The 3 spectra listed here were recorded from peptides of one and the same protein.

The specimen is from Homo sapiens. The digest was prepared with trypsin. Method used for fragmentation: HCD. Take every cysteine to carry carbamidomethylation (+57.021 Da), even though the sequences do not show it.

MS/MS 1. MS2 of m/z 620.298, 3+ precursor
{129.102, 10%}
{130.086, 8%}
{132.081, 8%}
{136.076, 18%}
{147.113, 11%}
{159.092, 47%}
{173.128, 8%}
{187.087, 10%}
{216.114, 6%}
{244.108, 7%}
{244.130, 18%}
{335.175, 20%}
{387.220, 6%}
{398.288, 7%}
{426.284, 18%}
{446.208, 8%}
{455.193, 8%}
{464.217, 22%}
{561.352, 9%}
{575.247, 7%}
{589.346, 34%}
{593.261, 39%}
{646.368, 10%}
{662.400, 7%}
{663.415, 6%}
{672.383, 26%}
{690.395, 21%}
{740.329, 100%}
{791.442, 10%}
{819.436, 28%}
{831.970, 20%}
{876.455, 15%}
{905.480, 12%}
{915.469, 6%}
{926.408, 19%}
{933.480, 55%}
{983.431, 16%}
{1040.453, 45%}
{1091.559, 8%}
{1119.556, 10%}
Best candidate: VRAVYTEGGWFEEGMK
How sure: very high, 99%
Also possible: n/a
Matched peaks: 147.113: y1, 335.175: y3, 464.217: y4, 593.261: y5, 740.329: y6, 926.408: y7, 983.431: y8, 1040.453: y9, 426.284: b4, 589.346: b5, 690.395: b6, 819.436: b7, 876.455: b8, 933.480: b9, 1119.556: b10, 129.102: y1-H2O, 130.086: y1-NH3, 446.208: y4-H2O, 575.247: y5-H2O, 455.193: y7-NH3^2+, 672.383: b6-H2O, 915.469: b9-H2O, 398.288: a4, 561.352: a5, 662.400: a6, 791.442: a7, 905.480: a9, 1091.559: a10, 216.114: GW-CO internal, 244.108: GW internal, 136.076: immonium Y, 159.092: immonium W

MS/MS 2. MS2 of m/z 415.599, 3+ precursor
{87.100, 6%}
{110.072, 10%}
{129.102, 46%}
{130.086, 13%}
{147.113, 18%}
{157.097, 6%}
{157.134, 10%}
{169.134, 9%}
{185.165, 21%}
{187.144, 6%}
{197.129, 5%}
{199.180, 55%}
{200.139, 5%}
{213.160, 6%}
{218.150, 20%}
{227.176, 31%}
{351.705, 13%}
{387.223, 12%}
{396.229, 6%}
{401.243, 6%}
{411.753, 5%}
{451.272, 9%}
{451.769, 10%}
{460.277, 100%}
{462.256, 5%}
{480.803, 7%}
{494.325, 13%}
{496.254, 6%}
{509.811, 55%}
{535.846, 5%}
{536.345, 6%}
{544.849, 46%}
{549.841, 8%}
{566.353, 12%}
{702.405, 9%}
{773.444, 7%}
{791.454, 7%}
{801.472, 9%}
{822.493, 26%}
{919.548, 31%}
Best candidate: ILVPPRTIHAK
How sure: very high, 99%
Also possible: n/a
Matched peaks: 147.113: y1, 218.150: y2, 822.493: y7, 411.753: y7^2+, 919.548: y8, 460.277: y8^2+, 509.811: y9^2+, 566.353: y10^2+, 227.176: b2, 549.841: b10^2+, 129.102: y1-H2O, 130.086: y1-NH3, 200.139: y2-H2O, 451.769: y8-NH3^2+, 199.180: a2, 169.134: VP-CO internal, 185.165: LV-CO internal, 197.129: VP internal, 213.160: LV internal, 702.405: PPRTIH internal, 110.072: immonium H

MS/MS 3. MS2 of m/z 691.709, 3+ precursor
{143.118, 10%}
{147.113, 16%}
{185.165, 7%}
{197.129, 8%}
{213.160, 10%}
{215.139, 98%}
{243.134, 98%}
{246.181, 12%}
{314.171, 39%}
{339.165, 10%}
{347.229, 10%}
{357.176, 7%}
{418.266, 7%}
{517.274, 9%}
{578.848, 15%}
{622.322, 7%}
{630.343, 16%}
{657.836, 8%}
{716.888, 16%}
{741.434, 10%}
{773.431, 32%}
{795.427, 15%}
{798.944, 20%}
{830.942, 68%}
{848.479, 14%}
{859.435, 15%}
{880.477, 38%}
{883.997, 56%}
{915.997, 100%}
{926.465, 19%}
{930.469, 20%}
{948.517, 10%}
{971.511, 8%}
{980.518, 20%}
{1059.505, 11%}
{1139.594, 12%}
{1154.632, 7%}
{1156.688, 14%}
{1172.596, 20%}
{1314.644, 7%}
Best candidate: LEAVDLM[+15.9949]EPRLICVATVK
How sure: very high, 99%
Also possible: n/a
Matched peaks: 147.113: y1, 246.181: y2, 347.229: y3, 418.266: y4, 1156.688: y10, 578.848: y10^2+, 716.888: y12^2+, 773.431: y13^2+, 830.942: y14^2+, 880.477: y15^2+, 915.997: y16^2+, 980.518: y17^2+, 243.134: b2, 314.171: b3, 741.434: y13-CH4SO^2+, 798.944: y14-CH4SO^2+, 848.479: y15-CH4SO^2+, 883.997: y16-CH4SO^2+, 948.517: y17-CH4SO^2+, 971.511: y17-H2O^2+, 215.139: a2

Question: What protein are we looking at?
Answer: Lethal(3)malignant brain tumor-like protein 2 (L3MBTL2, Q969R5).

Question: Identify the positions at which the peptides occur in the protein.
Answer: ILVPPRTIHAK (279-289), VRAVYTEGGWFEEGMK (418-433), LEAVDLMEPRLICVATVK (542-559).

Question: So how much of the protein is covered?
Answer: 45 of 705 residues, which is 6%.